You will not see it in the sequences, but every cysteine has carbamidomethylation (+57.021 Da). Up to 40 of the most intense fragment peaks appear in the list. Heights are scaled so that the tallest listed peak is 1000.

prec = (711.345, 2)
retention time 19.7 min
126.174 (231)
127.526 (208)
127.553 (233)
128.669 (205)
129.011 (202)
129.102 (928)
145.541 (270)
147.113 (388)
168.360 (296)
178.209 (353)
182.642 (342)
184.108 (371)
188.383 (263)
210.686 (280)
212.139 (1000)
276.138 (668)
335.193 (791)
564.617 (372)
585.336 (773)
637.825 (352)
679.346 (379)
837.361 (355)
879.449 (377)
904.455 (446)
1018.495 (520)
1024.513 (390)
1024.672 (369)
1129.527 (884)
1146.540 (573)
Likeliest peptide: M(ox)KQNGFDHLSTK [99%]
Molecular formula: C60H96N18O20S; Explained intensity: 58%; Backbone bonds with an ion: 7 of 11; Organism: Flavobacterium johnsoniae; Neutral mass: 1420.675 Da; Residues whose order the peaks leave open: G5-D7, H8-L9, S10-T11
Ions assigned:
126.174 (231) [unassigned]
127.526 (208) [unassigned]
127.553 (233) [unassigned]
128.669 (205) [unassigned]
129.011 (202) [unassigned]
129.102 (928) [y1-H2O]
145.541 (270) [unassigned]
147.113 (388) [y1]
168.360 (296) [unassigned]
178.209 (353) [unassigned]
182.642 (342) [unassigned]
184.108 (371) [unassigned]
188.383 (263) [unassigned]
210.686 (280) [unassigned]
212.139 (1000) [b2-CH4SO]
276.138 (668) [b2]
335.193 (791) [y3]
564.617 (372) [unassigned]
585.336 (773) [y5]
637.825 (352) [y11(2+)]
679.346 (379) [parent-CH4SO(2+)]
837.361 (355) [b7]
879.449 (377) [unassigned]
904.455 (446) [y8]
1018.495 (520) [y9]
1024.513 (390) [unassigned]
1024.672 (369) [unassigned]
1129.527 (884) [y10-NH3]
1146.540 (573) [unassigned]

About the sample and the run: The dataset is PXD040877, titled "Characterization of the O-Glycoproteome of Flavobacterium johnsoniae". The sample was sourced from Flavobacterium johnsoniae UW101. Sample details: strain: UW101; extract: SDS-PAGE gel bands, trypsin digest. Proteins were subjected to digestion with trypsin. Tandem mass spectra were obtained on Orbitrap Fusion Lumos.